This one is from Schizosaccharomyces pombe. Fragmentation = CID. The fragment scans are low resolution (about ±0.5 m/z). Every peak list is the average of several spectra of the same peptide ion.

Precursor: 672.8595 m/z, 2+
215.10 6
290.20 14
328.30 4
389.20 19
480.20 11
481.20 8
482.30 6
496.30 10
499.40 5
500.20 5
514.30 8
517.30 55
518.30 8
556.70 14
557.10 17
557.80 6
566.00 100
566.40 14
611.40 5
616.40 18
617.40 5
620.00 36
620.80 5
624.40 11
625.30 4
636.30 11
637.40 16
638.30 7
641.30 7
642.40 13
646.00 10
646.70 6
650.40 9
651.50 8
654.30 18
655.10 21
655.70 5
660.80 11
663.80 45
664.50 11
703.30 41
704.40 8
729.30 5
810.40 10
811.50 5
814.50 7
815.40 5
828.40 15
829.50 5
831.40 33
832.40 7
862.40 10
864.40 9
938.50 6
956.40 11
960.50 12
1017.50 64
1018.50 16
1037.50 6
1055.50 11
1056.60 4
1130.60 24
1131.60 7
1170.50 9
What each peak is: 566.00 = y10^2, 1017.50 = y9, 517.30 = y4, 663.80 = parent-18^2, 703.30 = y6, 831.40 = y7, 1130.60 = y10, 389.20 = y3, 616.40 = y5, 1018.50 = y9 iso1, 828.40 = b8, 290.20 = y2, 642.40 = b6, 960.50 = y8, 956.40 = b9, 1055.50 = b10, 624.40 = b6-18, 810.40 = b8-18, 496.30 = b5-18, 1170.50 = b11, 518.30 = y4 iso1, 704.40 = y6 iso1, 514.30 = b5, 832.40 = y7 iso1, 1131.60 = y10 iso1, 814.50 = y7-17, 938.50 = b9-18, 1037.50 = b10-18, 215.10 = b2, 829.50 = b8 iso1, 499.40 = y4-18, 729.30 = b7, 617.40 = y5 iso1, 1056.60 = b10 iso1, 328.30 = b3
Match: TLLGEQSVQVDR
How sure: near certain, 99%
Mods: none | Elemental formula: C56H97N17O21 | Explained intensity: 68% | Backbone bonds with an ion: 10 of 11 | Source protein: U3 small nucleolar RNA-associated protein 10 (utp10, O60179) | Order taken from the database: T1-L2